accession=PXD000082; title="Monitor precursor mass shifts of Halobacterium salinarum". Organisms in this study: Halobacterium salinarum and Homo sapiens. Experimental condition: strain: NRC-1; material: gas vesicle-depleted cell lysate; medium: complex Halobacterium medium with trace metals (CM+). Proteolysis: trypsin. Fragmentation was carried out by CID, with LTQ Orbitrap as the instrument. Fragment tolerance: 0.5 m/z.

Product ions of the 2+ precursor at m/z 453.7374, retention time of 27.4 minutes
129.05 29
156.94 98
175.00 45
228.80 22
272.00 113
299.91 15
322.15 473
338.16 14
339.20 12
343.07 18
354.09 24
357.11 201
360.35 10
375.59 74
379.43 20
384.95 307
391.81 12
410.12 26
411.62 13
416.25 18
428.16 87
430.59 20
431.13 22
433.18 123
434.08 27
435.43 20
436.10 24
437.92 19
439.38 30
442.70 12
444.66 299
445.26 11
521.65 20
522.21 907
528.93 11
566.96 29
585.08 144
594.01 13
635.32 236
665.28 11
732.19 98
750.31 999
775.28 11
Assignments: y1 +R at 175.00, y2 +F at 322.15, y4 +AE at 522.21, y5 +L at 635.32, y6 +D at 750.31, y6²⁺ at 375.59, b2 +GV at 156.94, b3 +D at 272.00, b4 +L at 384.95, b6 +AE at 585.08, b7 +F at 732.19, y3-H2O at 433.18, a2 at 129.05, a4 at 357.11, a5 at 428.16, precursor-H2O²⁺ at 444.66
Best hit: GVDLAEFR
How sure: 0.99
Modified residues: none; Formula: C40H63N11O13; Precursor mass error: -0.5 ppm; Cleavages seen: 5 of 7; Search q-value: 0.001; Protein's organism: Halobacterium salinarum; Order not shown by the fragments: G1-V2, A5-E6